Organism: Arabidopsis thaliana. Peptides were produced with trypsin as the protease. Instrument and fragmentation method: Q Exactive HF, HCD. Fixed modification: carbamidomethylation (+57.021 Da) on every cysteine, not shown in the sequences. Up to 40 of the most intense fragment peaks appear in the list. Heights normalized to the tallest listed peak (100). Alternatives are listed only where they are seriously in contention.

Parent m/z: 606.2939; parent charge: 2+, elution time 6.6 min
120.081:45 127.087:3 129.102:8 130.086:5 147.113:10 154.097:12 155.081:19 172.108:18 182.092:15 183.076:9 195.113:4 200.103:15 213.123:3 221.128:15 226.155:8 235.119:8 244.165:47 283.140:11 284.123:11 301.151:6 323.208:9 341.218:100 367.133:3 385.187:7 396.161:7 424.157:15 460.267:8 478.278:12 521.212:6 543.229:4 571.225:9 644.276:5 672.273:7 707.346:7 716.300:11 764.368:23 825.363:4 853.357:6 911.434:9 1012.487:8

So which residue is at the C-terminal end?
Lysine, written K.

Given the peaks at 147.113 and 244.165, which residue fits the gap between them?
The separation is 97.052, consistent with proline (P) at residue mass 97.053.

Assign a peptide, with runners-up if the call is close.
- QATFGGGDHPPK	99%

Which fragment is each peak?
y1 +K 147.11, y2 +P 244.17, y3 +P 341.22, y4 +H 478.28, y7 +GGD 707.35, y8 +G 764.37, y9 +F 911.43, y10 +T 1012.49, b2 +QA 200.10, b3 +T 301.15, y1-H2O 129.10, y1-NH3 130.09, y2-H2O 226.16, y3-H2O 323.21, y4-H2O 460.27, b2-H2O 182.09, b2-NH3 183.08, b3-H2O 283.14, b3-NH3 284.12, b8-H2O 716.30, b9-H2O 853.36, a2 172.11, internal PP 195.11, internal HP 235.12, immonium F 120.08

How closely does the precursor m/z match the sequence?
From the calculated m/z, 606.2938, an error of +0.1 ppm follows.

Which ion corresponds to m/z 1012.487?
Ion: y10. m/z: 1012.487. Corresponds to the last 10 residues (TFGGGDHPPK), charge 1+.